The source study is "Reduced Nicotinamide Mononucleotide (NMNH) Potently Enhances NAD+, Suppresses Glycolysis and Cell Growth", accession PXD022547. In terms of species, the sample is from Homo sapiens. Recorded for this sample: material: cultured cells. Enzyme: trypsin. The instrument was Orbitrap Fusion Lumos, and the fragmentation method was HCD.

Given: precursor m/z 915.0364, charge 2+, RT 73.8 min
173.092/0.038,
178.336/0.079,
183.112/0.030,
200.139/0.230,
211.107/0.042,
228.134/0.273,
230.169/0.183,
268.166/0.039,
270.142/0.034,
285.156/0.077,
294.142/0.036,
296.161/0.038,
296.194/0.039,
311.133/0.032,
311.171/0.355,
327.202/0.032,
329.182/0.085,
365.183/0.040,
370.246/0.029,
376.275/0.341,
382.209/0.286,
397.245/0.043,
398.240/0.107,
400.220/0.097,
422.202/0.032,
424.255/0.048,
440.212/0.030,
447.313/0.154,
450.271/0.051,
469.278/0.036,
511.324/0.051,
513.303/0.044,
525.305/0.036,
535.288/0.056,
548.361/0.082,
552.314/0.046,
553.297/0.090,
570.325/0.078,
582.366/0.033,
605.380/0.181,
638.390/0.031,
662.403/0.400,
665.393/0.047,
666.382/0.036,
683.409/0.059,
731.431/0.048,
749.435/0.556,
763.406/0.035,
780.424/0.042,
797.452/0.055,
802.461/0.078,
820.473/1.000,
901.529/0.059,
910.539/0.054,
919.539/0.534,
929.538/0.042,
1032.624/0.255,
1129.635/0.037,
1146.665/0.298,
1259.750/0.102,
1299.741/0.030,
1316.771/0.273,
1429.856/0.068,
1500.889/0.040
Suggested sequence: NLTALGLNLVASGGTAK(+229.16)
Chance of being right: 99%
Alternatives: none found
PTMs: a TMT 6/10/11-plex tag on K17
Molecular formula: C77[13C]4H142N21[15N]O25
Monoisotopic mass: 1828.0621 Da
Precursor mass error: -2.1 ppm
Intensity explained: 88%
Species: Homo sapiens
Order not shown by the fragments: N1-L2
Fragment ions:
  173.092 internal TA
  200.139 a2
  211.107 b2-NH3
  228.134 b2
  230.169 tag ion
  285.156 internal GLN
  311.171 b3-H2O
  327.202 internal NLV
  329.182 b3
  376.275 y1
  382.209 b4-H2O
  398.240 internal LGLN
  400.220 b4
  447.313 y2
  513.303 b5
  548.361 y3
  552.314 b6-H2O
  553.297 b6-NH3
  570.325 b6
  605.380 y4
  662.403 y5
  665.393 b7-H2O
  666.382 b7-NH3
  683.409 b7
  731.431 y6-H2O
  749.435 y6
  780.424 b8-NH3
  797.452 b8
  802.461 y7-H2O
  820.473 y7
  901.529 y8-H2O
  910.539 b9
  919.539 y8
  1032.624 y9
  1129.635 y10-NH3
  1146.665 y10
  1259.750 y11
  1299.741 y12-NH3
  1316.771 y12
  1429.856 y13
  1500.889 y14